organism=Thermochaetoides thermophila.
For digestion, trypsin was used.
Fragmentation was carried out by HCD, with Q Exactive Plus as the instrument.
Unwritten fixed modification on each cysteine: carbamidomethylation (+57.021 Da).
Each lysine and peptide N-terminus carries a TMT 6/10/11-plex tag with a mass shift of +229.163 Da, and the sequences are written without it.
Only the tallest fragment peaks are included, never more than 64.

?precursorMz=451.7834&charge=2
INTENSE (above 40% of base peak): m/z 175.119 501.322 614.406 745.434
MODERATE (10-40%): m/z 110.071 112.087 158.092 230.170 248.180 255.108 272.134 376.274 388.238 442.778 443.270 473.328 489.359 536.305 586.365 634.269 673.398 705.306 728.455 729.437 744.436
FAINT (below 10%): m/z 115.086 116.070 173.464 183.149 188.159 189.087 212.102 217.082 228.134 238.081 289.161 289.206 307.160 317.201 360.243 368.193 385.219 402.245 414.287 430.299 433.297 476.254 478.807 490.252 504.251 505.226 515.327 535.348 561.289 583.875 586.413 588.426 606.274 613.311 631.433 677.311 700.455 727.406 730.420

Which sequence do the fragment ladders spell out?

Taking the precursor at m/z 451.7834 with its charge of 2+, we get a neutral mass of 901.552 Da.

Take water plus a proton (19.018) as the start and read the y series from the C-terminus:
y1 175.119: +156.101 = R
y 289.161: +114.042 = perhaps N, or G + G
y 402.245: +113.084 = L/I
y 515.327: +113.082 = L/I
y 586.365: +71.038 = A
MH+ - last y ion: 316.19 = S with the terminal +229.16

Reading the b ions from the N-terminus, with a proton (1.007) as the start:
b1 317.201: +316.194 = S with the terminal +229.16
b2 388.238: +71.037 = A
b3 501.322: +113.084 = L/I
b4 614.406: +113.084 = L/I
b 728.455: +114.049 = perhaps N, or G + G
Gap between the last b ion and the whole peptide (MH+, less water): 156.09 = R

These singly charged ions give only part of the sequence: SALL[114.049]R. Each L may be isoleucine.

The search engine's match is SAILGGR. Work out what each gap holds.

- GG: calculated 114.043, observed 114.049
Its calculated mass is 901.555 Da, and the precursor gives 901.552.

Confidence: 0.95
Marked peaks: 112.087: imm(R-NH3); 158.092: y1-NH3; 175.119: y1; 228.134: internal LGG; 230.170: whole tag; 272.134: y3-NH3; 289.161: y3; 289.206: a1; 317.201: b1; 360.243: a2; 385.219: y4-NH3; 388.238: b2; 402.245: y4; 442.778: parent-H2O 2+; 443.270: parent-NH3 2+; 473.328: a3; 501.322: b3; 515.327: y5; 586.365: y6; 586.413: a4; 614.406: b4; 700.455: a6; 728.455: b6